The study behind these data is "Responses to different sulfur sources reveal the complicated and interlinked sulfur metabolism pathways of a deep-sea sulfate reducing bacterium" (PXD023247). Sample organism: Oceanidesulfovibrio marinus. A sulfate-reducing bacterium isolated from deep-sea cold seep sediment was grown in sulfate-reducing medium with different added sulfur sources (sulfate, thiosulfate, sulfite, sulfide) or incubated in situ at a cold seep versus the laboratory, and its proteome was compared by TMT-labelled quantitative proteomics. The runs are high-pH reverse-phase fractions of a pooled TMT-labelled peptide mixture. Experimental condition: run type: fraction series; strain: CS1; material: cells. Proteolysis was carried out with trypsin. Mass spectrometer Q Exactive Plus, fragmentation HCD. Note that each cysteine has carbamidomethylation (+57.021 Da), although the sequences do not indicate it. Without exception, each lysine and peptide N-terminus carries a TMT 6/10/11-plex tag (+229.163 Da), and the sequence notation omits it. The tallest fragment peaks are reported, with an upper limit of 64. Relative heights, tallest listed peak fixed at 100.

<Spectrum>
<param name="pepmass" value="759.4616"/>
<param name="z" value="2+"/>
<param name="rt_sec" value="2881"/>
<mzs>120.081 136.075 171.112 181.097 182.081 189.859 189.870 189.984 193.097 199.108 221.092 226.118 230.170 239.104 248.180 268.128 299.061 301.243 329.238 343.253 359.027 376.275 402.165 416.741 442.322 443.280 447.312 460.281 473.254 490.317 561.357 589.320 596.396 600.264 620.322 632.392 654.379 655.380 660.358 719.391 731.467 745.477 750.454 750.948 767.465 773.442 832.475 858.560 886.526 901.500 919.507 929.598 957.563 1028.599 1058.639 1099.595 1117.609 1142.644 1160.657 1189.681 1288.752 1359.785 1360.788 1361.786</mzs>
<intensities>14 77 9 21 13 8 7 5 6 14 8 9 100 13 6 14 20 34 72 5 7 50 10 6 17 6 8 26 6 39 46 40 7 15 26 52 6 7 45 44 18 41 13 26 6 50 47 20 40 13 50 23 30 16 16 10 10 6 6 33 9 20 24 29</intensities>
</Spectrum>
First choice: VMEALLAANK (confidence 99%)
PTMs: only the fixed ones | Molecular formula: C62[13C]8H122N14[15N]2O18S | Theoretical neutral mass: 1516.9053 Da | Error: +2.2 ppm | Intensity explained: 55% | Bonds covered: 9 of 9 | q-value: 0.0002 | Protein match: Threonine aldolase (DQK91_20705, A0A6P1ZE43) | Protein positions: 16-25
Assignments: tag ion 230.170, a1 301.243, b1 329.238, y1 376.275, b2 460.281, y2 490.317, y3 561.357, b3 589.320, y4 632.392, b4 660.358, y5 745.477, parent-H2O^2+ 750.454, parent-NH3^2+ 750.948, b5 773.442, y6 858.560, b6 886.526, y7 929.598, b7 957.563, b8 1028.599, y8 1058.639, b9 1142.644, y9 1189.681